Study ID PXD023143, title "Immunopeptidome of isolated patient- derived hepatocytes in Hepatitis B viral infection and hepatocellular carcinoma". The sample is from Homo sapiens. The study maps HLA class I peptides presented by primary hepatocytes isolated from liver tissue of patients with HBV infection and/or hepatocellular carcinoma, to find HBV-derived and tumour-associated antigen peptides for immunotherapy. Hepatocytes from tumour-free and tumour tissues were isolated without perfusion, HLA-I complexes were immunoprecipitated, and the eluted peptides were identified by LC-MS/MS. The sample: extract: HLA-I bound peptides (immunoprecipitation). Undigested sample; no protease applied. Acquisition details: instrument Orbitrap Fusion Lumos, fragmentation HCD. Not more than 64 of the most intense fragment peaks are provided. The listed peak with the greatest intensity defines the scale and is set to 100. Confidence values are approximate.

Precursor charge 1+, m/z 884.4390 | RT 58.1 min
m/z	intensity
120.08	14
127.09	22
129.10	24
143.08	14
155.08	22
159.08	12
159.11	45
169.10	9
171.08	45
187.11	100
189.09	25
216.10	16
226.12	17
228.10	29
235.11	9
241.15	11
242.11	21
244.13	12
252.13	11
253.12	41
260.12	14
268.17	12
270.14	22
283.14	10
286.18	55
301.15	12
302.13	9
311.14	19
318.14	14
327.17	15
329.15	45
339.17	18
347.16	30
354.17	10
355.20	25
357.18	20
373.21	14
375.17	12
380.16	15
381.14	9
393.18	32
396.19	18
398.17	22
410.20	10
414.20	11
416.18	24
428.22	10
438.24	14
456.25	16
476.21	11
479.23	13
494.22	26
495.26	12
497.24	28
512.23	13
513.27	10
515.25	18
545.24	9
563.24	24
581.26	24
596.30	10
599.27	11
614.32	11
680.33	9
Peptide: SVVSTGTSF
Match confidence: almost certain, 99%
Calculated mass: 883.4287 Da | Intensity explained: 42% | Backbone bonds with an ion: 5 of 8 | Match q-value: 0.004 | Protein match: Mitochondrial antiviral-signaling protein (MAVS, Q7Z434) | Residues: 246-254 | Taxon: Homo sapiens | Observed mass: 883.432 Da
What each peak is: 120.08 [Imm-F] | 159.11 [a2] | 187.11 [b2] | 235.11 [y2-H2O] | 242.11 [TGT-H2O internal] | 253.12 [y2] | 260.12 [TGT internal] | 286.18 [b3] | 347.16 [STGT internal] | 354.17 [y3] | 355.20 [b4-H2O] | 373.21 [b4] | 393.18 [y4-H2O] | 456.25 [b5-H2O] | 494.22 [y5-H2O] | 512.23 [y5] | 513.27 [b6-H2O] | 581.26 [y6-H2O] | 599.27 [y6] | 614.32 [b7-H2O] | 680.33 [y7-H2O]